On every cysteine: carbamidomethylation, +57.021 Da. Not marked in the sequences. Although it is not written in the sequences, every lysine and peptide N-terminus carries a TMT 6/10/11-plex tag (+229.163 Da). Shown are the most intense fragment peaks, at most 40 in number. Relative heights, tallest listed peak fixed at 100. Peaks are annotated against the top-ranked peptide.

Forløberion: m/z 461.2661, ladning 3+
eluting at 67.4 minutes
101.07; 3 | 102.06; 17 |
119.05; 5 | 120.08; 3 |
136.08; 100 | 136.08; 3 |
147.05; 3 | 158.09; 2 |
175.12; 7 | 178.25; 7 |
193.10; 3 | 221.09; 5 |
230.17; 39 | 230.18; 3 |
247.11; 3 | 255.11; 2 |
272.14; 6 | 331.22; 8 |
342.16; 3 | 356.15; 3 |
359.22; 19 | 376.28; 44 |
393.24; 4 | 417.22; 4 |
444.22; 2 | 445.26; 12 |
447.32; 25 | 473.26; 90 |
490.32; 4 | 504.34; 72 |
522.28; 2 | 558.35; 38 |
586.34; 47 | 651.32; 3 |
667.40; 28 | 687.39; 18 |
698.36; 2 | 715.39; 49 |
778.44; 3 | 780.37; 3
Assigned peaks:
E immonium	102.06
Y immonium	136.08
YG-CO internal	193.10
YG internal	221.09
tag ion	230.17
a1	331.22
b1	359.22
y1	376.28
a2	445.26
y2	447.32
b2	473.26
y3	504.34
a3	558.35
b3	586.34
y4	667.40
a4	687.39
b4-NH3	698.36
b4	715.39
y5-H2O	778.44
Leading candidate: ENLEYGAK
Est. probability: 99%
Not ruled out: -
Mods: only the fixed ones
Chemical formula: C56[13C]8H102N12[15N]2O19
Calculated mass: 1380.7655 Da
From protein: Citryl-CoA lyase (Dhaf_3086, B8G048)
Measured neutral mass: 1380.776 Da

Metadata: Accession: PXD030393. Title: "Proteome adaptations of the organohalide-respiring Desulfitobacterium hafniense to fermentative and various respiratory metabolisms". The sample derives from Desulfitobacterium hafniense DCB-2. Sample details: strain: DCB-2; material: cells; extract: OFF-Gel peptide fraction; fraction: 01. The protease used was trypsin. Acquisition: HCD on Orbitrap Fusion Lumos.